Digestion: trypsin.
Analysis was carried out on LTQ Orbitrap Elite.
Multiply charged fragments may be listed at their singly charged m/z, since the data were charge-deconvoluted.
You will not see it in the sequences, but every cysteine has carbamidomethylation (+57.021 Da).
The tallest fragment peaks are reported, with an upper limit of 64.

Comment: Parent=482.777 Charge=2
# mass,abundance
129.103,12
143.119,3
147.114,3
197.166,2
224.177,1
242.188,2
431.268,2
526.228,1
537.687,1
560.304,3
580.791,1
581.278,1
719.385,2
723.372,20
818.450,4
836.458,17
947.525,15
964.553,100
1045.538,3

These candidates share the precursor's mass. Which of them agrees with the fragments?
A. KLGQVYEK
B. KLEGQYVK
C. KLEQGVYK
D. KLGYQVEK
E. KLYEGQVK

Choice E, KLYEGQVK.

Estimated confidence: confident, 99%
Peak identities: 129.103 (y1-18), 147.114 (y1), 224.177 (b2-18), 242.188 (b2), 431.268 (y4), 560.304 (y5), 719.385 (b6), 723.372 (y6), 818.450 (b7), 836.458 (y7), 964.553 (precursor)